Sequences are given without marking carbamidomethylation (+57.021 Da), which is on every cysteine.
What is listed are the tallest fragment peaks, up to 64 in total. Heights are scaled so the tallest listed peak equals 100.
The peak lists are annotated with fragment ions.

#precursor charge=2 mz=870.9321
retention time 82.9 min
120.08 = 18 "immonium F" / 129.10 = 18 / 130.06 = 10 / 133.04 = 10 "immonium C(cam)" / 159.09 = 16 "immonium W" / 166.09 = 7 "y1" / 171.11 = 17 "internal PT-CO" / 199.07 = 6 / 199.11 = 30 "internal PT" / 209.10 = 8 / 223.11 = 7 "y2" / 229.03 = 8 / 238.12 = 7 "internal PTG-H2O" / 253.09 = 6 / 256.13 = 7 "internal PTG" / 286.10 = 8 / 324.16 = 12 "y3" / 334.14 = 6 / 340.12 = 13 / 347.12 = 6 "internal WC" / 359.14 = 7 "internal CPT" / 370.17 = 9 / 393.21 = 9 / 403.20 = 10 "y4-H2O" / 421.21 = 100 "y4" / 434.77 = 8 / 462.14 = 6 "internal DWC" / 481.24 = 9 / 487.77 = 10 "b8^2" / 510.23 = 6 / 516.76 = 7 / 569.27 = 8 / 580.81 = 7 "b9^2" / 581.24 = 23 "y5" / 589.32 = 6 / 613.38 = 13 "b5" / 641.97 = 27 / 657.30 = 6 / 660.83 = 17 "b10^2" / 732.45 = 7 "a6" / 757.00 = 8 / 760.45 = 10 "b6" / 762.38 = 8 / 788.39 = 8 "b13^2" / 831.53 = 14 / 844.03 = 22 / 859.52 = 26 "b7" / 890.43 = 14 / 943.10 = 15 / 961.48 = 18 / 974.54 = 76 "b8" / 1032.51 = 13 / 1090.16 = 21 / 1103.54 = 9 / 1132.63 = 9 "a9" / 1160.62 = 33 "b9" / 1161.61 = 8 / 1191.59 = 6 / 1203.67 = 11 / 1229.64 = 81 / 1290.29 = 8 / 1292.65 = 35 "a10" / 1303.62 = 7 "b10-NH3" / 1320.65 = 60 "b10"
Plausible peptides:
1) KRSIQFVDWCPTGF - 0.99
Theoretical neutral mass: 1739.8454 Da
Precursor mass error: +2.5 ppm
Intensity explained: 58%
Order taken from the database: K1-Q5

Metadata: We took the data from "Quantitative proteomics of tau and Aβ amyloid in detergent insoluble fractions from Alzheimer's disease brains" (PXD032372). This sample is of Homo sapiens origin. Experimental condition: material: frontal cortex; clinical group: Alzheimer's disease. Protease for the digest: Lys-N. Mass spectrometer Orbitrap Eclipse, fragmentation HCD.